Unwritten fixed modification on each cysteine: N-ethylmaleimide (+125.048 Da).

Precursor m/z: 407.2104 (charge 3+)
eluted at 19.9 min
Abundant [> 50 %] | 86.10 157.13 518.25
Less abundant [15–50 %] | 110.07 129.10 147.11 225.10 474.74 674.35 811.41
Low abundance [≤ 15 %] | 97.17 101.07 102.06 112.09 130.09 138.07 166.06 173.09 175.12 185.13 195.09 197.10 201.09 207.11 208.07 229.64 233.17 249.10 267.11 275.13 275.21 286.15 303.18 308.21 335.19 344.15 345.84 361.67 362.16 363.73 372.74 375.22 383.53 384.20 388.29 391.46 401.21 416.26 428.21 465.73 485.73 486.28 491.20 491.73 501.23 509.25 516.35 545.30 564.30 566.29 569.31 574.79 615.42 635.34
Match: AISHHEELQR
Confidence: very strong
Alternative assignments: nothing close
Modifications: none; Molecular formula: C51H82N18O17; Matched intensity: 76%; Source protein: Centrosomin (cnn, P54623); Taxon: Drosophila melanogaster
Matched peaks:
a2 157.13
imm L/I 86.10
y8^2 518.25
internal SH 225.10
y6 811.41
imm H 110.07
y5 674.35
y7^2 474.74
y9^2 574.79
b2 185.13
y1 175.12
y4 545.30
y8-18^2 509.25
y3 416.26
y9^3 383.53
internal SH-28 197.10
internal SHH-18 344.15
internal SHH 362.16
imm E 102.06
imm Q 101.07
internal HE 267.11
y2 303.18
y8^3 345.84
y7-18^2 465.73
internal HE-18 249.10
y2-17 286.15
internal SHHE 491.20
internal HH 275.13
parent-18^3 401.21
imm R-17 112.09

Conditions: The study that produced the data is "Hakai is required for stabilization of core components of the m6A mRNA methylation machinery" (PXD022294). Organism(s): Drosophila melanogaster. Experimental condition: strain: S2R+; material: cells; genotype: control knockdown (lacZ dsRNA). Proteolysis was carried out with trypsin. The instrument in this experiment was Q Exactive Plus; ions were fragmented by HCD.